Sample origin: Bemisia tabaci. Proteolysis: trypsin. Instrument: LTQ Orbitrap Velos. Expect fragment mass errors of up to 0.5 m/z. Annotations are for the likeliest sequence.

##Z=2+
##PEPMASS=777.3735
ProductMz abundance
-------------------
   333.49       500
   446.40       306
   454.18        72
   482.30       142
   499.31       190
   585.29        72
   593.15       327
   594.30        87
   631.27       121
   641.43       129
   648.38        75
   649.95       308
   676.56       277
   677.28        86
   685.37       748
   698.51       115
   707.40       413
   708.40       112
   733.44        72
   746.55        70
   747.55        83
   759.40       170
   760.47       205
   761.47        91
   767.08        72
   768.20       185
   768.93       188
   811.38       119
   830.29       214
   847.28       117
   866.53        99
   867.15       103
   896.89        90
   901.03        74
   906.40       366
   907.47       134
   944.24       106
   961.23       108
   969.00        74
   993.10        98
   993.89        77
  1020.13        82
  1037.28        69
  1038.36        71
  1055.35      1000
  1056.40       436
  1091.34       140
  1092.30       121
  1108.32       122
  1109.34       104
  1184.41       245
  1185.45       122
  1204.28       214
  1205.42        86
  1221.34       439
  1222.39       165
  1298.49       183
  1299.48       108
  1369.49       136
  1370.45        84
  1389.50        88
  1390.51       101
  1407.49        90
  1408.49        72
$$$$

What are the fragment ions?
446.40  y4
454.18  y8 2+
482.30  b5-NH3
499.31  b5
593.15  y5
594.30  y5 M+1
631.27  b6-NH3
648.38  b6
649.95  y11 2+
685.37  y12 2+
707.40  y6
708.40  y6 M+1
768.20  precursor-H2O 2+
830.29  b8-NH3
847.28  b8
906.40  y8
907.47  y8 M+1
944.24  b9-NH3
961.23  b9
1037.28  y9-H2O
1038.36  y9-NH3
1055.35  y9
1056.40  y9 M+1
1091.34  b10-NH3
1092.30  b10-NH3 M+1
1108.32  b10
1109.34  b10 M+1
1184.41  y10
1185.45  y10 M+1
1204.28  b11-NH3
1205.42  b11-NH3 M+1
1221.34  b11
1222.39  b11 M+1
1298.49  y11
1299.48  y11 M+1
1369.49  y12
1370.45  y12 M+1
1389.50  b13-H2O
1390.51  b13-NH3
1407.49  b13
1408.49  b13 M+1

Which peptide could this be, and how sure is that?
AIANEC[Methylthio]QANFISVK
How sure: 99%

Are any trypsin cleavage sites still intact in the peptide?
It has none.

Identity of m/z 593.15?
m/z 593.15 is assigned as y5, that is, the last 5 residues (FISVK), charge 1+.